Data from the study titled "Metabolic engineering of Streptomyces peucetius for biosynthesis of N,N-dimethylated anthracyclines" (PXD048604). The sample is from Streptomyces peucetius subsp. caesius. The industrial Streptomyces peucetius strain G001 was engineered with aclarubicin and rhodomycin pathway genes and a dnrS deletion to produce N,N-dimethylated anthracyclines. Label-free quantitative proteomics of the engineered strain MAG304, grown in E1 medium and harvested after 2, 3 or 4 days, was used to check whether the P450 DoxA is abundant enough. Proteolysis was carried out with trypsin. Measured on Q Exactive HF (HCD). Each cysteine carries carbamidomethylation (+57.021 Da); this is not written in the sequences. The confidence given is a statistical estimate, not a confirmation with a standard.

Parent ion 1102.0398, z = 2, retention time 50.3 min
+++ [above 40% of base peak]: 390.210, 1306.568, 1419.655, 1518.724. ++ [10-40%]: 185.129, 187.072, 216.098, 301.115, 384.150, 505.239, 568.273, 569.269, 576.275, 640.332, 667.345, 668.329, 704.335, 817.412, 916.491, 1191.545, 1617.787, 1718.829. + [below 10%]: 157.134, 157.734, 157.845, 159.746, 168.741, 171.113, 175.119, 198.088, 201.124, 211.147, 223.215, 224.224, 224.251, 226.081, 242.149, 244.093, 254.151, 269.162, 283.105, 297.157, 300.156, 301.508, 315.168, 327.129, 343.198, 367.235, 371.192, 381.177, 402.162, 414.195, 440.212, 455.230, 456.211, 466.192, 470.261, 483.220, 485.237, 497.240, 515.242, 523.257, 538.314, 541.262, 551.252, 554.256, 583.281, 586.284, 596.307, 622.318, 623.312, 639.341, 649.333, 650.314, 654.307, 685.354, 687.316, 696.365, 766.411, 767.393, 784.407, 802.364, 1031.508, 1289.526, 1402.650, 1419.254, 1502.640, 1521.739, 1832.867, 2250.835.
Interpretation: ALGENTVVLDCDVLQADGGTR [near certain, 99%]
Modified residues: only the fixed ones | Formula: C90H151N27O35S | Calculated mass: 2202.0587 Da | Mass error: +2.9 ppm | Matched intensity: 76% | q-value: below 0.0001 | Taxon: Streptomyces peucetius | Observed mass: 2202.065 Da | Order not fixed by the main ion series: A1-L2, G18-T20
Assigned peaks:
1518.724: y14
1419.655: y13
390.210: y4
1306.568: y12
1191.545: y11
817.412: y8
916.491: y9
704.335: y7
576.275: y6
1617.787: y15
667.345: b7-H2O
668.329: b7-NH3
505.239: y5
301.115: internal-GEN
187.072: internal-GE
216.098: internal-NT
568.273: b6-H2O
1718.829: y16
185.129: b2
767.393: b8-NH3
402.162: internal-GENT
157.134: a2
1031.508: y10
175.119: y1
242.149: b3
297.157: internal-NTV-H2O
1832.867: y17
315.168: internal-NTV
485.237: b5
586.284: b6
685.354: b7
198.088: internal-NT-H2O
343.198: a4
371.192: b4
766.411: b8-H2O
300.156: internal-LGE
687.316: y7-NH3
1289.526: y12-NH3
244.093: internal-EN
201.124: internal-TV
283.105: internal-GEN-H2O
171.113: internal-LG
226.081: internal-EN-H2O